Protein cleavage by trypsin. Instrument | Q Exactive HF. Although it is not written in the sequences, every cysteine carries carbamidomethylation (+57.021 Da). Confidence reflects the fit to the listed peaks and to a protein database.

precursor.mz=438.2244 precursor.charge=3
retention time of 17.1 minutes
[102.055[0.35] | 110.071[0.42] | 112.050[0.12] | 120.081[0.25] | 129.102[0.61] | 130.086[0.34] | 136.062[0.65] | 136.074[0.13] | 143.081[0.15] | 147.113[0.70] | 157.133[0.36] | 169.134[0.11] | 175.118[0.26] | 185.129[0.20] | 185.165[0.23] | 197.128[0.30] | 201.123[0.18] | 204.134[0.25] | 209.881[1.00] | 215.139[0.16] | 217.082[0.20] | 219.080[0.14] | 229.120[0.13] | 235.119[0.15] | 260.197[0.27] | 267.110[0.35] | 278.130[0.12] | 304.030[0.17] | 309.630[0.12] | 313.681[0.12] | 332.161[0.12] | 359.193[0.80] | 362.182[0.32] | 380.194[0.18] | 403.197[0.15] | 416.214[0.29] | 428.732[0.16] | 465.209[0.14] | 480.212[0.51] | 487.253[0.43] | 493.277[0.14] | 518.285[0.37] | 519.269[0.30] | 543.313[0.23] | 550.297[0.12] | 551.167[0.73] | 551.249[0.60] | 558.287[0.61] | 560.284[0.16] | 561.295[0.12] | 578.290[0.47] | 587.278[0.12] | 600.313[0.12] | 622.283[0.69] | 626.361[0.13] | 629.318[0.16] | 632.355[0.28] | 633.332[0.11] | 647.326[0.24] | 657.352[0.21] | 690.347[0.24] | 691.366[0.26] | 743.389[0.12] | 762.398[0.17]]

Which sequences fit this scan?
TPHELIAAGM[+15.9949]EK - 99%

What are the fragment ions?
- 147.113: y1 +K
- 480.212: y4 +GM[+15.9949]E
- 551.249: y5 +A
- 622.283: y6 +A
- 465.209: b4
- 578.290: b5 +L
- 691.366: b6 +I
- 129.102: y1-H2O
- 130.086: y1-NH3
- 359.193: y3-CH4SO
- 487.253: y5-CH4SO
- 558.287: y6-CH4SO
- 416.214: y8-NH3^2+
- 560.284: b5-H2O
- 550.297: a5
- 362.182: internal HEL-H2O
- 380.194: internal HEL
- 493.277: internal HELI
- 102.055: imm. E
- 110.071: imm. H

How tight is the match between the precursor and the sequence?
m/z (calc) = 438.2237; error = +1.6 ppm.

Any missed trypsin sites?
The peptide contains none.

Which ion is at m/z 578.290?
The peak at m/z 578.290 is assigned to b5, which represents the first 5 residues (TPHEL), charge 1+.

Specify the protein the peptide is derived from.
Ribosomal protein RPP2 (RPP2, A0A125YFT4), residues 52 to 63.